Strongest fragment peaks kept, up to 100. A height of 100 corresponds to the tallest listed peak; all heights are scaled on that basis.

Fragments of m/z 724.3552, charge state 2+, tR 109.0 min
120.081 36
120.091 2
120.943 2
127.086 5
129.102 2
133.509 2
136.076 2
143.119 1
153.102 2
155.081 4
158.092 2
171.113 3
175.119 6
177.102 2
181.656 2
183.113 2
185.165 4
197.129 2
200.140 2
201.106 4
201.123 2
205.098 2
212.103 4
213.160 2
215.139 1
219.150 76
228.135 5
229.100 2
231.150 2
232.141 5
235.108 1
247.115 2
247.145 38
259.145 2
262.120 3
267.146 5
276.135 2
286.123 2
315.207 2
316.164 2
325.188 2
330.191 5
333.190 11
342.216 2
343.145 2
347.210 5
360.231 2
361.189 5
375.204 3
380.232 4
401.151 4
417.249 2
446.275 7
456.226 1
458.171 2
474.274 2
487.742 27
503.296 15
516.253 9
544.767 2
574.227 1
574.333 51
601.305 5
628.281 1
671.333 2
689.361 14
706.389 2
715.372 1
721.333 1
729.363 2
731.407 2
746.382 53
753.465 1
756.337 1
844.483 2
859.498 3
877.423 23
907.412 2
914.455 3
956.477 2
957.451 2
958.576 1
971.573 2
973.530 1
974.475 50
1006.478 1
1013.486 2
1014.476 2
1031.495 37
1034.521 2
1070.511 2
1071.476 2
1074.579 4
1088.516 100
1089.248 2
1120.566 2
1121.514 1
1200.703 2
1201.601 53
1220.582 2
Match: QVVDVWTGWSDR
Chance of being right: 90%
Mods: none
Formula: C65H94N18O20
Theoretical neutral mass: 1446.6892 Da
Intensity explained: 3%
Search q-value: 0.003
Protein match: Probable lipase LipD (lipD, P95290)
Protein's organism: Mycobacterium tuberculosis
Peak identities: 175.119 y1, 721.333 y6, 907.412 y7, 1006.478 y8, 1121.514 y9, 1220.582 y10, 228.135 b2, 158.092 y1-NH3, 200.140 a2
Likely also present: FVLGGPMGDAGLTGR (2+), giving 232.141 y2, 247.145 b2, 333.190 y3, 360.231 b3, 446.275 y4, 474.274 b5, 503.296 y5, 574.333 y6, 689.361 y7, 746.382 y8, 877.423 y9, 974.475 y10, 1031.495 y11, 1088.516 y12, 1201.601 y13

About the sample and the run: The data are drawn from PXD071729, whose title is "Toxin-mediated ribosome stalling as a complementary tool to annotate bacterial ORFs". Sample species: Mycobacterium tuberculosis H37Rv. Protein digestion was performed with trypsin. MS instrument: Orbitrap Eclipse.